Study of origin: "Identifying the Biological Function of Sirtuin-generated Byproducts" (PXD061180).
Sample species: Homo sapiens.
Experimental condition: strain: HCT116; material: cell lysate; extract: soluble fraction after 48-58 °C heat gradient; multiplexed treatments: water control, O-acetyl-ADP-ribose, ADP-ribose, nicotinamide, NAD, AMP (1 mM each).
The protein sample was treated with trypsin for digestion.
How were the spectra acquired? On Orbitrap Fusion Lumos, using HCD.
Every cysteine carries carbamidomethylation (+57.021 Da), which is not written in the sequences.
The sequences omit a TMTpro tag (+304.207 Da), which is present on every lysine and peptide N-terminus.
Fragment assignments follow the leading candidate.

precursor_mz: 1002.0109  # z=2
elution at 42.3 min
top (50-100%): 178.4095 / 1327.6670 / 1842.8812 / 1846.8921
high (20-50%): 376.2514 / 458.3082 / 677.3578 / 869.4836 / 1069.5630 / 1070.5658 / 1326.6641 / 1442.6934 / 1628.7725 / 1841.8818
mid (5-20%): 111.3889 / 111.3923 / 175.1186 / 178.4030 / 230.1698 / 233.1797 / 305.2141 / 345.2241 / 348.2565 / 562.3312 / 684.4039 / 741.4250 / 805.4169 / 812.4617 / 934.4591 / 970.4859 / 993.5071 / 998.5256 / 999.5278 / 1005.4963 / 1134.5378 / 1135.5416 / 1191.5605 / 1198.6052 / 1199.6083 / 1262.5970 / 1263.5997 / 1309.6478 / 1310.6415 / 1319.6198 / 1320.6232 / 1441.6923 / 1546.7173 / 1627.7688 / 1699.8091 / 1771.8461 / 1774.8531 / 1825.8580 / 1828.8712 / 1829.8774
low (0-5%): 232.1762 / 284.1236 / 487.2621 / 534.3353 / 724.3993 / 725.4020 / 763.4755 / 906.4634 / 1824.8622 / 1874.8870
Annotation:
175.12 → y1 +R
345.22 → y3 +GL
458.31 → y4 +L
684.40 → y6 +PE
741.43 → y7 +G
812.46 → y8 +A
869.48 → y9 +G
998.53 → y10 +E
1069.56 → y11 +A
1198.61 → y12 +E
1326.66 → y13 +Q
1441.69 → y14 +D
1627.77 → y15 +W
376.25 → b1 +A
562.33 → b2 +W
677.36 → b3 +D
805.42 → b4 +Q
934.46 → b5 +E
1005.50 → b6 +A
1134.54 → b7 +E
1191.56 → b8 +G
1262.60 → b9 +A
1319.62 → b10 +G
724.40 → y7-17
1309.65 → y13-17
348.26 → a1
534.34 → a2
906.46 → a5
284.12 → int. GPE
305.21 → tag ion
999.53 → y10+i
1135.54 → b7+i
1263.60 → b9+i
1310.64 → y13-17+i
1320.62 → b10+i
Peptide call: AWDQEAEGAGPELGLR
Assignment confidence: high
PTMs: only the fixed ones
Intensity explained: 45%
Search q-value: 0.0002
Residues the ladder does not order: P11-E12, G14-L15